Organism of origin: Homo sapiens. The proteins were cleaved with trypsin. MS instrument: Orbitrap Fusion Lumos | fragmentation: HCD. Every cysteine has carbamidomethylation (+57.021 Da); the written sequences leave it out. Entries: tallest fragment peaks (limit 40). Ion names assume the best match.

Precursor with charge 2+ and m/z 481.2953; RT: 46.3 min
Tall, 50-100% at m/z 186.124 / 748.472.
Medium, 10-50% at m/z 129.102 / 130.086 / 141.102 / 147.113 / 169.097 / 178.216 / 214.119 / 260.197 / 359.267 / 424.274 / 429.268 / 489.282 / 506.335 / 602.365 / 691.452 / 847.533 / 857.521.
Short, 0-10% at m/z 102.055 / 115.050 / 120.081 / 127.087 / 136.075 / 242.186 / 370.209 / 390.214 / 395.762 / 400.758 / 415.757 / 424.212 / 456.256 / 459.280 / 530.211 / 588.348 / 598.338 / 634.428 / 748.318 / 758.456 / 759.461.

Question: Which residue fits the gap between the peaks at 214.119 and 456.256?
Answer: The spacing comes out at 242.137. That corresponds to lysine (K) with a diglycine remnant of ubiquitin, residue mass 242.138.

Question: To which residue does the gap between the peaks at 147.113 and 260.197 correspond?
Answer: A gap of 113.084 fits leucine or isoleucine (L/I), residue mass 113.084.

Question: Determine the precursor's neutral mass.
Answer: Multiplying (m/z − 1.00728) by 2 gives a neutral mass of 960.576 Da.

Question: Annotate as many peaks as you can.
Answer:
y1 147.113
y2 260.197
y3 359.267
y4 506.335
y5 748.472
y6 847.533
y6 2+ 424.274
b2 214.119
b3 456.256
y1-H2O 129.102
y1-NH3 130.086
y2-H2O 242.186
y6-NH3 2+ 415.757
a2 186.124
int(K[+114.0429]F) 390.214
int(VK[+114.0429]F) 489.282
int(VK[+114.0429]FV) 588.348
int(K[+114.0429]FVL) 602.365
F immonium 120.081

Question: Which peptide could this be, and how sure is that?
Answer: NVK[+114.0429]FVLK (high)

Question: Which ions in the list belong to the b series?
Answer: b2 and b3.

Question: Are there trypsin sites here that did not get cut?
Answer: No site was missed.

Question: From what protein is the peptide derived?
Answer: Translocon-associated protein subunit gamma (SSR3, Q9UNL2), residues 79 to 85.

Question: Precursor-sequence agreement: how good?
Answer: Computed m/z 481.2951, giving +0.4 ppm error.